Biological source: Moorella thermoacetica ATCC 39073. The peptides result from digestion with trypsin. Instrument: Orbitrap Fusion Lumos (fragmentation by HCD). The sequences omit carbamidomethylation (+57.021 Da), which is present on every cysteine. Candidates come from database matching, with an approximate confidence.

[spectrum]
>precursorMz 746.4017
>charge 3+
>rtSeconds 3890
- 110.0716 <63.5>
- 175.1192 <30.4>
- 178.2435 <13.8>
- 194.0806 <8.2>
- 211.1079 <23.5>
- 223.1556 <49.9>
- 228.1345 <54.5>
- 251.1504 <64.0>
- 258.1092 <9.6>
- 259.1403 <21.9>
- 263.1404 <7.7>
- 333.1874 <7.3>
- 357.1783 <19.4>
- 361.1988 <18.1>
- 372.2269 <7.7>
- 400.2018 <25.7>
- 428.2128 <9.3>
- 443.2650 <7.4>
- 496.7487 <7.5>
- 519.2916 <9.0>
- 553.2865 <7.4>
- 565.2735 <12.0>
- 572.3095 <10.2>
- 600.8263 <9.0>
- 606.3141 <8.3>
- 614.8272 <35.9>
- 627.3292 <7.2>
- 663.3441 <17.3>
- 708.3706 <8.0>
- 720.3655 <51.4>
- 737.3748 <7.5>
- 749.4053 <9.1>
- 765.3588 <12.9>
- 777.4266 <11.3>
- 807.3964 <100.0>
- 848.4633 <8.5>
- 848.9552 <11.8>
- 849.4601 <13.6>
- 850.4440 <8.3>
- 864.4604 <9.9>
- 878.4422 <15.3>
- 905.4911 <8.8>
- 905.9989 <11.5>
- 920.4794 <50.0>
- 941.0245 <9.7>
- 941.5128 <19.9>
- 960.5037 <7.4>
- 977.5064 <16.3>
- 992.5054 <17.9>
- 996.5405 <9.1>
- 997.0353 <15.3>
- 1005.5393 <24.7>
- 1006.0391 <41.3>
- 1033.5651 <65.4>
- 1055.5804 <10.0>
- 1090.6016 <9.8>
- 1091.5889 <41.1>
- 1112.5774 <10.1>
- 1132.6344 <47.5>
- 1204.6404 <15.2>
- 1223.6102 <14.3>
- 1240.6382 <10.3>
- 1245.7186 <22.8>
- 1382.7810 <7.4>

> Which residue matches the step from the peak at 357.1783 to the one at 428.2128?
gap=71.0345; residue=alanine (A); residue mass=71.0371

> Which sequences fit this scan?
VQEALAENHLVLLSGGSSVGTR [99%]

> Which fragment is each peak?
175.1192 y1+, 333.1874 y3+, 519.2916 y5+, 606.3141 y6+, 663.3441 y7+, 720.3655 y8+, 807.3964 y9+, 920.4794 y10+, 1033.5651 y11+, 1132.6344 y12+, 1245.7186 y13+, 1382.7810 y14+, 848.9552 y17++, 905.4911 y18++, 941.0245 y19++, 1005.5393 y20++, 228.1345 b2+, 357.1783 b3+, 428.2128 b4+, 496.7487 b9++, 553.2865 b10++, 1204.6404 b11+, 259.1403 y2-NH3+, 996.5405 y20-H2O++, 997.0353 y20-NH3++, 211.1079 b2-NH3+, 223.1556 HL-CO internal, 251.1504 HL internal, 258.1092 QE internal, 110.0716 H immonium, 849.4601 y17++ 13C, 905.9989 y18++ 13C, 1006.0391 y20++ 13C

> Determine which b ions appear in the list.
b2, b3, b4, b9, b10 and b11.